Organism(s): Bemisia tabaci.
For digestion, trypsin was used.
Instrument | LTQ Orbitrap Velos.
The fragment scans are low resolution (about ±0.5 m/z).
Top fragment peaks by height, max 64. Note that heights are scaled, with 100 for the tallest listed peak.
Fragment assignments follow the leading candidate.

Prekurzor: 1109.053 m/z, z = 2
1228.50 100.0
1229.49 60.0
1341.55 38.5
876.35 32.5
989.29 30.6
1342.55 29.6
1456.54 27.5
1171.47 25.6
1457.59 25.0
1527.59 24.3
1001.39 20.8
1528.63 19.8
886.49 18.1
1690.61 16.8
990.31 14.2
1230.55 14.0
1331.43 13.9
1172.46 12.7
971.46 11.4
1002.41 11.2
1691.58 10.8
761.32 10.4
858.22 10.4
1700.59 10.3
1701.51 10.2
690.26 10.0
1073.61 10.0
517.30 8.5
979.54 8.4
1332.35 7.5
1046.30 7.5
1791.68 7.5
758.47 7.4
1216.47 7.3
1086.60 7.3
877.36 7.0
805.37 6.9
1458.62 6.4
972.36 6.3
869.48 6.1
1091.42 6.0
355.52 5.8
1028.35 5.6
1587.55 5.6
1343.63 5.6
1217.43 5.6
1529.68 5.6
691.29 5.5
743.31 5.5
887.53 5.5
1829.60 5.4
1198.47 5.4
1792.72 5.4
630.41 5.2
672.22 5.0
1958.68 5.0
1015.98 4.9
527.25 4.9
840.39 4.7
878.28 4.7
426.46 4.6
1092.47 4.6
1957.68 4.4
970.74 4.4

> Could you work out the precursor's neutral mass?
The value is 2216.091 Da, the product of (m/z − 1.00728) and 2.

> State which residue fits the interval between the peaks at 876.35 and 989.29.
The match is leucine or isoleucine (L/I): gap 112.94, residue mass 113.08.

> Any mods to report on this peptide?
The answer is no.

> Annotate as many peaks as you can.
* 517.30 = y(4)
* 630.41 = y(5)
* 758.47 = y(6)
* 886.49 = y(7)
* 1001.39 = y(8)
* 1171.47 = y(10)
* 1228.50 = y(11)
* 1341.55 = y(12)
* 1456.54 = y(13)
* 1527.59 = y(14)
* 1690.61 = y(15)
* 1791.68 = y(16)
* 1073.61 = y(19)^2
* 527.25 = b(5)
* 690.26 = b(6)
* 761.32 = b(7)
* 876.35 = b(8)
* 989.29 = b(9)
* 1046.30 = b(10)
* 1216.47 = b(12)
* 1331.43 = b(13)
* 1587.55 = b(15)
* 1700.59 = b(16)
* 1957.68 = b(18)
* 869.48 = y(7)-NH3
* 1015.98 = y(18)-H2O^2
* 672.22 = b(6)-H2O
* 743.31 = b(7)-H2O
* 858.22 = b(8)-H2O
* 971.46 = b(9)-H2O
* 1028.35 = b(10)-H2O
* 1198.47 = b(12)-H2O
* 691.29 = b(6) M+1
* 877.36 = b(8) M+1
* 887.53 = y(7) M+1
* 990.31 = b(9) M+1
* 1002.41 = y(8) M+1
* 1172.46 = y(10) M+1
* 1217.43 = b(12) M+1
* 1229.49 = y(11) M+1
* 1332.35 = b(13) M+1
* 1342.55 = y(12) M+1
* 1457.59 = y(13) M+1
* 1528.63 = y(14) M+1
* 1691.58 = y(15) M+1
* 1701.51 = b(16) M+1
* 1792.72 = y(16) M+1
* 1958.68 = b(18) M+1

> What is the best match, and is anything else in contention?
APQETYADIGGLDQQIQEIK
Probability correct: 99%

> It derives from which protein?
AAA+ ATPase domain-containing protein (BEMITA_LOCUS12530, A0A9P0CHB9), residues 179 to 198.

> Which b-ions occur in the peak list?
b5, b6, b7, b8, b9, b10, b12, b13, b15, b16 and b18.

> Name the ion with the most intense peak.
The m/z 1228.50 peak is y(11), meaning the last 11 residues (GGLDQQIQEIK), charge 1+.

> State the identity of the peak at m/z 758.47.
That peak, m/z 758.47, is y(6): the last 6 residues (QIQEIK), charge 1+.